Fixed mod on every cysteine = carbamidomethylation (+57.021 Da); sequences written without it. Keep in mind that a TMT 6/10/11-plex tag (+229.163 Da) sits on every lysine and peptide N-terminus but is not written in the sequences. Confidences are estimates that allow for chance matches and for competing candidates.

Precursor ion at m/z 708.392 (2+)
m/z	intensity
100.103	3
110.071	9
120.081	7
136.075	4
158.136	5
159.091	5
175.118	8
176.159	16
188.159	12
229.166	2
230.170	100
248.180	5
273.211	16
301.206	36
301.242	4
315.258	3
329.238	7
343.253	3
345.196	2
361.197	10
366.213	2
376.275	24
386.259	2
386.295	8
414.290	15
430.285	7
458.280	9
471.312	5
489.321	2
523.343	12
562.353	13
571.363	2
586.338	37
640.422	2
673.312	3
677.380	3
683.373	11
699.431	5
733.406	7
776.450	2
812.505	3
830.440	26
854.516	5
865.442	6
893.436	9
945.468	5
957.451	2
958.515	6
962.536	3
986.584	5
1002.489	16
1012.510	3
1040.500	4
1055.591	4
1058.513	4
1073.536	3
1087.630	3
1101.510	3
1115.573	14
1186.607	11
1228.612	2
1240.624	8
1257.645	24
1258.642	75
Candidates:
1. ALGDFCFK, 99%
Modifications: only the fixed ones
Elemental formula: C60[13C]8H104N12[15N]2O16S
Calculated mass: 1414.7685 Da
Explained intensity: 54%
Bond coverage: 7 of 7
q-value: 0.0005
Protein: protein-serine/threonine phosphatase (NEMVEDRAFT_v1g167304, A7S778)
Species: Nematostella vectensis
Neutral mass: 1414.769 Da
Residues whose order the peaks leave open: none
Interpreted peaks:
100.103	3	none
110.071	9	none
120.081	7	imm(F)
136.075	4	none
158.136	5	none
159.091	5	none
175.118	8	none
176.159	16	none
188.159	12	none
229.166	2	none
230.170	100	whole tag
248.180	5	none
273.211	16	a1
301.206	36	b1
301.242	4	none
315.258	3	none
329.238	7	none
343.253	3	none
345.196	2	none
361.197	10	none
366.213	2	none
376.275	24	y1
386.259	2	none
386.295	8	a2
414.290	15	b2
430.285	7	none
458.280	9	none
471.312	5	b3
489.321	2	none
523.343	12	y2
562.353	13	none
571.363	2	none
586.338	37	b4
640.422	2	none
673.312	3	none
677.380	3	none
683.373	11	y3
699.431	5	none
733.406	7	b5
776.450	2	none
812.505	3	none
830.440	26	y4
854.516	5	none
865.442	6	a6
893.436	9	b6
945.468	5	y5
957.451	2	none
958.515	6	none
962.536	3	none
986.584	5	none
1002.489	16	y6
1012.510	3	a7
1040.500	4	b7
1055.591	4	none
1058.513	4	none
1073.536	3	none
1087.630	3	none
1101.510	3	none
1115.573	14	y7
1186.607	11	none
1228.612	2	none
1240.624	8	none
1257.645	24	none
1258.642	75	none

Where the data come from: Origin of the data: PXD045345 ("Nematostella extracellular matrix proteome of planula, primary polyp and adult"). The sample material stems from Nematostella vectensis. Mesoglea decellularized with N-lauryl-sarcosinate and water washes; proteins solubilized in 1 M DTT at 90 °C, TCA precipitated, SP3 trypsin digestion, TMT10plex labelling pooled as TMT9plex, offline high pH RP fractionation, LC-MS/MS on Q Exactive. Experimental condition: material: decellularized mesoglea (extracellular matrix). Proteins were digested with trypsin. The instrument used was Q Exactive.